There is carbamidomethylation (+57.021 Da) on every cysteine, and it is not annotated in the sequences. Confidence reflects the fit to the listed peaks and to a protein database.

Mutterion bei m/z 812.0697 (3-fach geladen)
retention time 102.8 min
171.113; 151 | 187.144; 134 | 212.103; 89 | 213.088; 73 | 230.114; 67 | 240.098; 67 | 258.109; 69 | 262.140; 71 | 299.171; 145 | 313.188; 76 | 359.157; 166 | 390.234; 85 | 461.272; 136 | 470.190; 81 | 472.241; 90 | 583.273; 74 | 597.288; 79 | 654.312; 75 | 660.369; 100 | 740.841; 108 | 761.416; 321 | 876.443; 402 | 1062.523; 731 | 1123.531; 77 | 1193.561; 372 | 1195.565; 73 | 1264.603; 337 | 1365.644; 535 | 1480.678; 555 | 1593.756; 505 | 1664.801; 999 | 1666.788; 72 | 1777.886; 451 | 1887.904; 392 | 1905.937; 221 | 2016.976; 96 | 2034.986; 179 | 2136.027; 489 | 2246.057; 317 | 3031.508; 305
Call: GIQTEQLALDTAMWDTAQAKDK - very strong, 99%
PTMs: none; Chemical formula: C104H168N28O37S; Calculated mass: 2433.1846 Da; Cleavages seen: 18 of 21; Measured neutral mass: 2433.187 Da; Order not shown by the fragments: G1-I2, A17-Q18, D21-K22
Fragment annotation: 171.113 (b2), 212.103 (QT-H2O internal), 230.114 (QT internal), 240.098 (EQ-H2O internal), 258.109 (EQ internal), 262.140 (y2), 299.171 (b3), 313.188 (QLA internal), 359.157 (QTE internal), 390.234 (y3), 461.272 (y4), 472.241 (IQTE internal), 597.288 (y10^2), 660.369 (y6), 740.841 (y13^2), 761.416 (y7), 876.443 (y8), 1062.523 (y9), 1123.531 (y20-H2O^2), 1193.561 (y10), 1264.603 (y11), 1365.644 (y12), 1480.678 (y13), 1593.756 (y14), 1664.801 (y15), 1777.886 (y16), 1905.937 (y17), 2016.976 (y18-H2O), 2034.986 (y18), 2136.027 (y19), 2246.057 (y20-H2O)

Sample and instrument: Organism of origin: Salmonella enterica subsp. enterica serovar Typhimurium str. 14028S. The study examines how Salmonella Typhimurium adapts its proteome to growth outside the host, combining nutrient-rich (LB) or minimal (PCN) medium with growth temperatures from 8 °C to 37 °C. Whole-cell lysates of wild-type cultures at late-log phase were analysed by label-free quantification, with three biological replicates per condition. Each lower temperature was compared with 37 °C in the same medium. The sample: strain: 14028s (NCTC 12023); genotype: wild type; material: whole cell lysate; treatment: growth temperature 20 °C; medium: LB medium. Protein digestion was performed with trypsin. The instrument used was Q Exactive.